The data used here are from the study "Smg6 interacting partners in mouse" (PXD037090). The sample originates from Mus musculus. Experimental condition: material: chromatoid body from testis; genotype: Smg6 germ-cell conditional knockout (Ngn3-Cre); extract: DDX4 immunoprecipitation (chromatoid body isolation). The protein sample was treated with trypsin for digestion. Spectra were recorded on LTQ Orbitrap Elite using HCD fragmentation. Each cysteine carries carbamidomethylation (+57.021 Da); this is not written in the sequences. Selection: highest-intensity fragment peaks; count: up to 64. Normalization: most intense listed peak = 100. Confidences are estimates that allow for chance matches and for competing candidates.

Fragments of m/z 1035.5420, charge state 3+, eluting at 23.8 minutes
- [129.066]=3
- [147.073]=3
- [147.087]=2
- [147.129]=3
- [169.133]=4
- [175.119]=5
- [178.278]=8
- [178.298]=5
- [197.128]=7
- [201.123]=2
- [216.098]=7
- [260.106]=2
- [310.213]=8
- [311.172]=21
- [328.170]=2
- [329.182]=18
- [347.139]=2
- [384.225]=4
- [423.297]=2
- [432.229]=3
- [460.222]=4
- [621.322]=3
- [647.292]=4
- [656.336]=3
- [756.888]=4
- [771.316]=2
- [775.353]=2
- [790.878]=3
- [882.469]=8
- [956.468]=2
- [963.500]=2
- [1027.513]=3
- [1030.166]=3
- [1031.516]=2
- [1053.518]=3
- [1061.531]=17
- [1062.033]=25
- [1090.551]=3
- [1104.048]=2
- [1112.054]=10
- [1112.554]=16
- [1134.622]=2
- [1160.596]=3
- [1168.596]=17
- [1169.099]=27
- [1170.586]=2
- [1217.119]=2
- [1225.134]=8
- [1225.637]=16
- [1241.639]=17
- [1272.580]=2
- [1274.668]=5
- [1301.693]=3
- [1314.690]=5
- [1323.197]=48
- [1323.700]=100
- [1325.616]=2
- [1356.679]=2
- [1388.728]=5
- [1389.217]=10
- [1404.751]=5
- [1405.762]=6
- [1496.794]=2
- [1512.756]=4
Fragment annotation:
175.119  y_1
201.123  b_2
310.213  PVI internal
311.172  b_3-H2O
328.170  MPV internal
329.182  b_3
347.139  SQM internal
423.297  PVIL internal
432.229  a_4
460.222  b_4
621.322  y_10^2+
647.292  y_5
656.336  b_6
756.888  y_12^2+
775.353  y_6
956.468  y_15^2+
1031.516  y_8
1061.531  y_17^2+
1062.033  y_17^2+ isotope
1112.054  y_18^2+
1112.554  y_18^2+ isotope
1168.596  y_19^2+
1169.099  y_19^2+ isotope
1225.134  y_20^2+
1225.637  y_20^2+ isotope
1241.639  y_10
1274.668  y_21^2+
1314.690  y_22-NH3^2+
1323.197  y_22^2+
1323.700  y_22^2+ isotope
1356.679  y_11
1388.728  y_23^2+
1512.756  y_12
Putative peptide: ISQMPVILTPLHFDRDPLQKQPSCQR [99%]
Modified residues: only the fixed ones; Elemental formula: C136H222N40O39S2; Mass error: -0.6 ppm; Backbone bonds with an ion: 16 of 25; Organism: Mus musculus; Measured neutral mass: 3103.604 Da; Stretches of unproven order: I1-S2, P10-L11, H12-D14, P17-L18, Q19-K20, P22-Q25